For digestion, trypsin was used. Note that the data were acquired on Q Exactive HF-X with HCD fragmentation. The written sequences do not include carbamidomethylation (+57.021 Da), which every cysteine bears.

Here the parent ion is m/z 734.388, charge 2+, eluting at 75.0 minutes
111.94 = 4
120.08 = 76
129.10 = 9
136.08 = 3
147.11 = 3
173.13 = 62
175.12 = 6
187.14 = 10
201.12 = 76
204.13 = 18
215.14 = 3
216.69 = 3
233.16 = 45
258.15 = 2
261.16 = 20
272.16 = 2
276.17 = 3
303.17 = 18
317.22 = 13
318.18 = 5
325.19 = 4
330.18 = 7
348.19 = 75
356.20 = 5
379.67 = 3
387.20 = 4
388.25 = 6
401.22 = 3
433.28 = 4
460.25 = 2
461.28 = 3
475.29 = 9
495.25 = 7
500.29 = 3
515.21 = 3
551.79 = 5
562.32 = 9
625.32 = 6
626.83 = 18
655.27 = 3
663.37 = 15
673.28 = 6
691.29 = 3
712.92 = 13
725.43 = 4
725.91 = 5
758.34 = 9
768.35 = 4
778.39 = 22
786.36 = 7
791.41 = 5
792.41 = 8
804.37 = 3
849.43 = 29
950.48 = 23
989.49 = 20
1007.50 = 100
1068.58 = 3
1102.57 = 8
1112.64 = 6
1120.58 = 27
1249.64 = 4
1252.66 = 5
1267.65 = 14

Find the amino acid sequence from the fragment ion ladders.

The 2+ precursor at m/z 734.388 corresponds to a neutral mass of 1466.761 Da.

From a start of water plus a proton (19.018), the y ions read from the C-terminal end:
y1 147.11: +128.09 = K
y2 204.13: +57.02 = G
y3 317.22: +113.09 = L/I
y4 388.25: +71.03 = A
y5 475.29: +87.04 = S
y6 562.32: +87.03 = S
y7 663.37: +101.05 = T
y8 778.39: +115.02 = D
y9 849.43: +71.04 = A
y10 950.48: +101.05 = T
y11 1007.50: +57.02 = G
y12 1120.58: +113.08 = L/I
y13 1267.65: +147.07 = F
Whole peptide (MH+) minus the last y ion: 200.12 = possibly L/I + S, or T + V (order not shown)

b fragments, read from the N-terminus, starting with one proton (1.007):
b2 201.12: +200.11 = possibly L/I + S, or T + V (order not shown)
b3 348.19: +147.07 = F
b4 461.28: +113.09 = L/I

Putting the steps together: [200.11 Da]FLGTADTSSALGK. This is not a full sequence. Each L may be isoleucine.

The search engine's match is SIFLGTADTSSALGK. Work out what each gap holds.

200.11 Da is SI, whose residues add up to 200.116.
Its calculated mass is 1466.762 Da, and the precursor gives 1466.761.

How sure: high
Fragment annotation:
- y1, 147.11
- y2, 204.13
- y3, 317.22
- y4, 388.25
- y5, 475.29
- y6, 562.32
- y7, 663.37
- y8, 778.39
- y9, 849.43
- y10, 950.48
- y11, 1007.50
- y12, 1120.58
- y13, 1267.65
- b2, 201.12
- b3, 348.19
- b4, 461.28
- y1-H2O, 129.10
- y11-H2O, 989.49
- y11-H2O^2+, 495.25
- y12-H2O, 1102.57
- y12-H2O^2+, 551.79
- y13-H2O, 1249.64
- y13-H2O^2+, 625.32
- b3-H2O, 330.18
- b5-H2O, 500.29
- a2, 173.13
- a4, 433.28
- internal-IF-CO, 233.16
- internal-IF, 261.16
- internal-LGT, 272.16
- internal-FLG, 318.18
- immonium F, 120.08